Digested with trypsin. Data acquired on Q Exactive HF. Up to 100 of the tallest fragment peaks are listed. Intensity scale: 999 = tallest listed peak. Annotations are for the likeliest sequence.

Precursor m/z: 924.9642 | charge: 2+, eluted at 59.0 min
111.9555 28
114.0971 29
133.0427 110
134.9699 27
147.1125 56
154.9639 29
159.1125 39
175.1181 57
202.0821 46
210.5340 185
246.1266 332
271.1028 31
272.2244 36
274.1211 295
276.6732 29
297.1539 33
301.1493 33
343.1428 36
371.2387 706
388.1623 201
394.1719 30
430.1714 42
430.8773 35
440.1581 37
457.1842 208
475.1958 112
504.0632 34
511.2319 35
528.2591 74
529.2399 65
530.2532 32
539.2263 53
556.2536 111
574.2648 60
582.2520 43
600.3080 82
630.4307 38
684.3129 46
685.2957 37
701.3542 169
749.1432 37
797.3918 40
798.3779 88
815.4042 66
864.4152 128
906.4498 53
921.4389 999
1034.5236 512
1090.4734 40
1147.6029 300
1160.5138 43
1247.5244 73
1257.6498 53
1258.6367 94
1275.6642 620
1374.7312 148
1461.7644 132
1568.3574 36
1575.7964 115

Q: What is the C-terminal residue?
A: Arginine (R)

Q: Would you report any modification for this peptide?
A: Modified: yes (carbamidomethylation on C1).

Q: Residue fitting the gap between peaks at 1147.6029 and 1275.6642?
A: The gap equals 128.0613 and corresponds to glutamine (Q), which has a residue mass of 128.0586.

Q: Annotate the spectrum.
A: y1 +R (175.1181), y3 +PV (371.2387), y6 +GGD (600.3080), y7 +T (701.3542), y8 +Y (864.4152), y9 +G (921.4389), y10 +I (1034.5236), y11 +L (1147.6029), y12 +Q (1275.6642), y13 +V (1374.7312), y14 +S (1461.7644), y15 +N (1575.7964), b2 +C[Carbamidomethyl]L (274.1211), b3 +N (388.1623), b4 +S (475.1958), b5 +V (574.2648), b7 +QL (815.4042), y12-H2O (1257.6498), y12-NH3 (1258.6367), b4-H2O (457.1842), b5-H2O (556.2536), b6-H2O (684.3129), b6-NH3 (685.2957), b7-H2O (797.3918), b7-NH3 (798.3779), a1 (133.0427), a2 (246.1266), NS internal (202.0821), NSV internal (301.1493)

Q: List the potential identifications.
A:
1. C[Carbamidomethyl]LNSVQLIGYTGGDPVR (confident, 99%)

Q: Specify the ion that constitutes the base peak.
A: The annotation at m/z 921.4389 is y9, which stands for the last 9 residues (GYTGGDPVR), charge 1+.

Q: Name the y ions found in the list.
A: y1, y3, y6, y7, y8, y9, y10, y11, y12, y13, y14 and y15.

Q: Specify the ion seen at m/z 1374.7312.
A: The peak at m/z 1374.7312 is the ion y13, which here means the last 13 residues (VQLIGYTGGDPVR), charge 1+.

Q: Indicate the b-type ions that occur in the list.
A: b2, b3, b4, b5 and b7.